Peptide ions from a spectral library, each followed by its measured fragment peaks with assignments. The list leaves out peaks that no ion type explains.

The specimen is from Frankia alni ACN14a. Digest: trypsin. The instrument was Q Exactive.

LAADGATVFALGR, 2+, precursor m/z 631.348
pk 115.09 7 "int. AA-CO"
pk 120.08 32 "immonium F"
pk 143.08 8 "int. AA"
pk 157.13 67 "a2"
pk 173.13 13 "int. TV-CO"
pk 175.12 29 "y1"
pk 183.11 5 "int. TV-H2O"
pk 185.13 100 "b2"
pk 187.07 7 "int. AD"
pk 201.12 14 "int. TV"
pk 232.14 15 "y2"
pk 244.09 16 "int. ADG"
pk 256.17 11 "b3"
pk 258.11 8 "int. AAD"
pk 315.13 11 "int. AADG"
pk 345.22 8 "y3"
pk 371.19 7 "b4"
pk 416.26 15 "y4"
pk 428.21 5 "b5"
pk 563.33 43 "y5"
pk 662.40 29 "y6"
pk 763.45 59 "y7"
pk 891.50 53 "y9"
pk 1006.53 44 "y10"
pk 1059.56 8 "y11-H2O"
pk 1077.57 49 "y11"
pk 1148.60 13 "y12"
Probability correct: 0.99

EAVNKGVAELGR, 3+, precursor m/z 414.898
pk 86.10 90 "immonium L/I"
pk 102.06 41 "a1"
pk 143.12 61 "int. AV-CO"
pk 158.09 24 "y1-NH3"
pk 171.11 31 "int. AV"
pk 173.09 55 "a2"
pk 175.12 67 "y1"
pk 183.08 24 "b2-H2O"
pk 201.09 36 "b2"
pk 214.12 15 "int. VN"
pk 215.11 18 "y2-NH3"
pk 232.14 67 "y2"
pk 282.15 13 "b3-H2O"
pk 328.20 10 "y3-NH3"
pk 345.22 100 "y3"
pk 399.23 10 "int. VNKG"
pk 406.24 10 "y8-H2O++"
pk 456.26 17 "y4-H2O"
pk 472.27 19 "y9++"
pk 474.27 75 "y4"
pk 527.29 10 "y5-H2O"
pk 545.31 97 "y5"
pk 581.30 48 "b6-H2O"
pk 644.37 13 "y6"
pk 680.37 24 "b7-H2O"
pk 701.40 53 "y7"
Probability correct: 0.99

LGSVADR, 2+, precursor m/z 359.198
pk 72.08 36 "immonium V"
pk 86.10 100 "immonium L/I"
pk 112.09 5 "immonium R-NH3"
pk 143.12 9 "a2"
pk 158.09 8 "y1-NH3"
pk 159.11 8 "int. SV-CO"
pk 169.10 1 "int. SV-H2O"
pk 171.11 18 "b2"
pk 175.12 76 "y1"
pk 187.11 3 "int. SV"
pk 240.13 5 "b3-H2O"
pk 258.14 4 "b3"
pk 290.14 3 "y2"
pk 293.65 6 "y6-H2O++"
pk 343.17 3 "y3-H2O"
pk 344.15 3 "y3-NH3"
pk 350.19 2 "precursor-H2O++"
pk 361.18 24 "y3"
pk 460.25 9 "y4"
pk 547.28 22 "y5"
pk 586.29 9 "y6-H2O"
pk 604.30 37 "y6"
Probability correct: 0.99

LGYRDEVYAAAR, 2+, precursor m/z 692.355
pk 112.09 8 "immonium R-NH3"
pk 136.08 41 "immonium Y"
pk 158.09 17 "y1-NH3"
pk 175.12 100 "y1"
pk 229.13 13 "y2-NH3"
pk 246.16 6 "y2"
pk 300.16 8 "y3-NH3"
pk 317.19 8 "y3"
pk 388.23 9 "y4"
pk 490.27 9 "b4"
pk 534.26 8 "b9++"
pk 551.29 22 "y5"
pk 605.31 12 "b5"
pk 607.30 8 "y10++"
pk 650.36 20 "y6"
pk 683.35 25 "precursor-H2O++"
pk 683.84 51 "precursor-NH3++"
pk 734.35 16 "b6"
pk 779.41 22 "y7"
pk 833.41 14 "b7"
pk 894.43 28 "y8"
pk 996.48 12 "b8"
pk 1033.50 6 "y9-NH3"
pk 1039.52 4 "a9"
pk 1067.51 19 "b9"
pk 1138.54 14 "b10"
pk 1209.59 22 "b11"
pk 1253.59 9 "y11-NH3"
Probability correct: 0.99

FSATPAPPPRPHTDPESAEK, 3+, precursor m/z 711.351
pk 147.11 12 "y1"
pk 169.10 13 "int. PA"
pk 173.09 7 "int. AT"
pk 207.11 13 "a2"
pk 217.10 26 "b2-H2O"
pk 235.11 19 "b2"
pk 242.11 7 "int. SAT-H2O"
pk 260.12 6 "int. SAT"
pk 276.16 5 "y2"
pk 288.13 30 "b3-H2O"
pk 306.14 8 "b3"
pk 379.20 5 "a4"
pk 389.18 10 "b4-H2O"
pk 407.19 12 "b4"
pk 434.22 9 "y4"
pk 642.31 4 "y6-H2O"
pk 660.32 53 "y6"
pk 682.33 5 "y12++"
pk 705.35 4 "precursor-H2O+++"
pk 730.86 19 "y13++"
pk 770.38 8 "y14-H2O++"
pk 779.39 100 "y14++"
pk 814.90 15 "y15++"
pk 854.42 4 "y16-H2O++"
pk 863.43 66 "y16++"
pk 913.96 6 "y17++"
pk 1460.71 6 "y13"
pk 1557.76 4 "y14"
Probability correct: 0.99